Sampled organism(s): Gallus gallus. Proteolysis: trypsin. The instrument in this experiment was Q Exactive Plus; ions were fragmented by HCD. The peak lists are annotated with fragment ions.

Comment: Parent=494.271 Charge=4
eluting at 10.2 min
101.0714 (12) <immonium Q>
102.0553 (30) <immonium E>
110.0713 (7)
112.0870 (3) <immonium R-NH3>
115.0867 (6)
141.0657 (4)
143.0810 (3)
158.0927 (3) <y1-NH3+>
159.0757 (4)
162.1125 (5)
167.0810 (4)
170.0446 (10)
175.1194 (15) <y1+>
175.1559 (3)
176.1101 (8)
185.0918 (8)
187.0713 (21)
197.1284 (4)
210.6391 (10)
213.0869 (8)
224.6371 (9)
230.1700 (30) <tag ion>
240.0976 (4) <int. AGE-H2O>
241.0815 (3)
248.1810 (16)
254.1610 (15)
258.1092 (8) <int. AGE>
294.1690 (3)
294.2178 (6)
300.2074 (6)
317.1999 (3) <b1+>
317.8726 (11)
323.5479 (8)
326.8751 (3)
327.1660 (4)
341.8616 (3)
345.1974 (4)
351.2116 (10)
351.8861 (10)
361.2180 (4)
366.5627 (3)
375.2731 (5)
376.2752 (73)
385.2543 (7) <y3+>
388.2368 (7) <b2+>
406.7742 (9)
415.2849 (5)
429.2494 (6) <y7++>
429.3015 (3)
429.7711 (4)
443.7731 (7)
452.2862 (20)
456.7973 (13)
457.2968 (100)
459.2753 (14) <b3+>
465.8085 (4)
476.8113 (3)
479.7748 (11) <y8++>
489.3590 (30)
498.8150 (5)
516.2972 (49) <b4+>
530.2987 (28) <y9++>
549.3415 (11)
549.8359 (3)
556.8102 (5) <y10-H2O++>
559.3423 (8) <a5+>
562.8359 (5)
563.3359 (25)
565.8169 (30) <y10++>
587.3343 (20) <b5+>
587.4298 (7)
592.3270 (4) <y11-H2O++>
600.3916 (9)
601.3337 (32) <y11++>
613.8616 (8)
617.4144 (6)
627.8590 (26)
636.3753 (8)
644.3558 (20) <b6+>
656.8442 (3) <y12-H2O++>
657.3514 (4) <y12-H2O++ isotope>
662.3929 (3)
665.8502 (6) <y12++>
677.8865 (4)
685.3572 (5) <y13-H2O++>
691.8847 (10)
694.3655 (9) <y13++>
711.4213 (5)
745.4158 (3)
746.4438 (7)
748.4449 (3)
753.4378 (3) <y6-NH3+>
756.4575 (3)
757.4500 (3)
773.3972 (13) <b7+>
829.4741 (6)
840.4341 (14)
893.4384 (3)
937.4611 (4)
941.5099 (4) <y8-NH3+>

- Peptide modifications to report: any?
  Affirmative: a TMT 6/10/11-plex tag on the N-terminus.

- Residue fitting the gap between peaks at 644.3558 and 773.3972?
  The observed gap, 129.0414, agrees with the residue mass of glutamate (E), 129.0426.

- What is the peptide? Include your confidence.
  {"[TMT6plex]-SAAGAGEAATTSTQRPLR": 0.99}